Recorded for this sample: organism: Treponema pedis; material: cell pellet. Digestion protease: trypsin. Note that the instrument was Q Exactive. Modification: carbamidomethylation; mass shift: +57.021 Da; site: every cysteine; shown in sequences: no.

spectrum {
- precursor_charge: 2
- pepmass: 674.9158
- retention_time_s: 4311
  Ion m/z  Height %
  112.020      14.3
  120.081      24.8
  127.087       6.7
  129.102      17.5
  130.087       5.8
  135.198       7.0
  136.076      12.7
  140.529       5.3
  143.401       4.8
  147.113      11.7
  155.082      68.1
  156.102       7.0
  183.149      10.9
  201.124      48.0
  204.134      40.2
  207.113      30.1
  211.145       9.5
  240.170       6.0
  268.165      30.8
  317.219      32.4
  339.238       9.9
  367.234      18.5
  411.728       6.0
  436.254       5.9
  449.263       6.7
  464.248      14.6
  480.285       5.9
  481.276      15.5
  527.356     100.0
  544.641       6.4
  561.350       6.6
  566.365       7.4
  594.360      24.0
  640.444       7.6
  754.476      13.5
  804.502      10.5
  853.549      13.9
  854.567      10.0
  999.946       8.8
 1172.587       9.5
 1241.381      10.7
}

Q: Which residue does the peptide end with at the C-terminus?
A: The residue is lysine (K).

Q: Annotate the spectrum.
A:
147.113 → y(1)+
204.134 → y(2)+
317.219 → y(3)+
527.356 → y(5)+
640.444 → y(6)+
754.476 → y(7)+
853.549 → y(8)+
129.102 → y(1)-H2O+
130.087 → y(1)-NH3+
201.124 → a(2)+
268.165 → internal IPG
367.234 → internal PGLV
481.276 → internal PGLVN
594.360 → internal PGLVNI

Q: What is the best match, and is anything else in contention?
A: DIPGLVNIPILGK, probability 99%